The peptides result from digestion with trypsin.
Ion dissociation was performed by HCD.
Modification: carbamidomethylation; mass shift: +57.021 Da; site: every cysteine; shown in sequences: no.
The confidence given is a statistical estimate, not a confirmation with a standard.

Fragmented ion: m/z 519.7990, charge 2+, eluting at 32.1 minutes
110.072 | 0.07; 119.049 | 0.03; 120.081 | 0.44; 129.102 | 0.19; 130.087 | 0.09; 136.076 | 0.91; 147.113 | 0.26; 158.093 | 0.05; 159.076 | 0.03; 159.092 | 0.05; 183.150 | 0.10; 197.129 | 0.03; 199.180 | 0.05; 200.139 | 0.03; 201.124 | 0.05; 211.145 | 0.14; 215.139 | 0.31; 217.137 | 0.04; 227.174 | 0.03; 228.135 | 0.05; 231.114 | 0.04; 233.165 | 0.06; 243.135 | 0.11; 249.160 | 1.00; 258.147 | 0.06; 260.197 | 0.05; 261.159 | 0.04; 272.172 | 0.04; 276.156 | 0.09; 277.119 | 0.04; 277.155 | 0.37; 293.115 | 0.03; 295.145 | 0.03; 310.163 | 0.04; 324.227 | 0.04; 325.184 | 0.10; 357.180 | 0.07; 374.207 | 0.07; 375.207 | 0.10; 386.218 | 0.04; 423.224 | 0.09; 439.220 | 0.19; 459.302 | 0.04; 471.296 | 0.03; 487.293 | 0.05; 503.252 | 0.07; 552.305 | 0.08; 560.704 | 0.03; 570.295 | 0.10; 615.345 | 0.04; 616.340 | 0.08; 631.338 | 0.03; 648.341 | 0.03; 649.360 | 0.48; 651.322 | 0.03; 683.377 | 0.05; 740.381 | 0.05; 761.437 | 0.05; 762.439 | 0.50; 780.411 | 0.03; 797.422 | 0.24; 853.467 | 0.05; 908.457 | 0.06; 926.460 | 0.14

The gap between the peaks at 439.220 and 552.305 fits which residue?
That is a gap of 113.085, so it matches leucine or isoleucine (L/I) (residue mass 113.084).

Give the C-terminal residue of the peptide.
K, that is, lysine.

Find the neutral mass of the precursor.
The neutral mass is 1037.583 Da, from (m/z − 1.00728) × 2.

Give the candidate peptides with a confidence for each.
YILPLYEK - very strong

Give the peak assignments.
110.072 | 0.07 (?); 119.049 | 0.03 (?); 120.081 | 0.44 (?); 129.102 | 0.19 (y1-18); 130.087 | 0.09 (y1-17); 136.076 | 0.91 (immonium Y); 147.113 | 0.26 (y1); 158.093 | 0.05 (?); 159.076 | 0.03 (?); 159.092 | 0.05 (?); 183.150 | 0.10 (internal-LP-28); 197.129 | 0.03 (?); 199.180 | 0.05 (internal-IL-28); 200.139 | 0.03 (?); 201.124 | 0.05 (?); 211.145 | 0.14 (internal-LP); 215.139 | 0.31 (?); 217.137 | 0.04 (?); 227.174 | 0.03 (internal-IL); 228.135 | 0.05 (?); 231.114 | 0.04 (?); 233.165 | 0.06 (?); 243.135 | 0.11 (?); 249.160 | 1.00 (a2); 258.147 | 0.06 (y2-18); 260.197 | 0.05 (?); 261.159 | 0.04 (?); 272.172 | 0.04 (?); 276.156 | 0.09 (y2); 277.119 | 0.04 (?); 277.155 | 0.37 (b2); 293.115 | 0.03 (internal-YE); 295.145 | 0.03 (?); 310.163 | 0.04 (?); 324.227 | 0.04 (internal-ILP); 325.184 | 0.10 (y5^2+); 357.180 | 0.07 (?); 374.207 | 0.07 (internal-PLY); 375.207 | 0.10 (?); 386.218 | 0.04 (?); 423.224 | 0.09 (?); 439.220 | 0.19 (y3); 459.302 | 0.04 (a4); 471.296 | 0.03 (?); 487.293 | 0.05 (b4); 503.252 | 0.07 (internal-PLYE); 552.305 | 0.08 (y4); 560.704 | 0.03 (?); 570.295 | 0.10 (?); 615.345 | 0.04 (?); 616.340 | 0.08 (?); 631.338 | 0.03 (y5-18); 648.341 | 0.03 (?); 649.360 | 0.48 (y5); 651.322 | 0.03 (?); 683.377 | 0.05 (?); 740.381 | 0.05 (?); 761.437 | 0.05 (?); 762.439 | 0.50 (y6); 780.411 | 0.03 (?); 797.422 | 0.24 (?); 853.467 | 0.05 (?); 908.457 | 0.06 (?); 926.460 | 0.14 (?)
Probably mixed in: LENLFFEK, 2+, precursor 520.28. Ions: 243.135 = b2; 357.180 = b3; 423.224 = y3; 570.295 = y4; 683.377 = y5; 797.422 = y6; 926.460 = y7